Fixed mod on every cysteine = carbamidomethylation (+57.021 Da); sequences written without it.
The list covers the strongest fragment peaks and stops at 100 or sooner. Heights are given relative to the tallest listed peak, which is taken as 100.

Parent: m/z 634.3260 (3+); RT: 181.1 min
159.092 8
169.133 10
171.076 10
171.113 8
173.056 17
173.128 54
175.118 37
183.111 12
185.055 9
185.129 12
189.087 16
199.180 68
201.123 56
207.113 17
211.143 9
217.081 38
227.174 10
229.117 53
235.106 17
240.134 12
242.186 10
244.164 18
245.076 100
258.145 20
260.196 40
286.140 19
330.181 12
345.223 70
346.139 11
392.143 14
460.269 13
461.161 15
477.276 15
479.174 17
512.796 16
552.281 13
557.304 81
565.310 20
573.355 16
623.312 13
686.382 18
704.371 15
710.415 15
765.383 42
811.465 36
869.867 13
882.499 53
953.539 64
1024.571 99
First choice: DGLDEFSLAAATHIAELK
P(correct): 0.99
Not ruled out: none found
PTMs: none; Calculated mass: 1899.9578 Da; Share of listed intensity explained: 35%; Protein: Anthranilate phosphoribosyltransferase (trpD, P20574); Location: 224-241; Precursor neutral mass: 1899.956 Da
Identified fragments: 173.06 is b2; 242.19 is y2-H2O; 258.15 is a3; 260.20 is y2; 286.14 is b3; 392.14 is int(DEF); 460.27 is y4; 477.28 is y9(2+); 479.17 is int(DEFS); 512.80 is y10(2+); 573.36 is y5; 686.38 is y13(2+); 710.42 is y6; 811.47 is y7; 882.50 is y8; 953.54 is y9; 1024.57 is y10

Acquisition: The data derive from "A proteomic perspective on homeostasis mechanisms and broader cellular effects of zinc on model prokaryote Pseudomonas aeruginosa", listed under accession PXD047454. The origin of the sample is Pseudomonas aeruginosa PAO1. Conditions of this sample: material: cells; medium: M9 minimal medium; time: 16 h (mid-log phase). Digested with trypsin. Instrument | Q Exactive.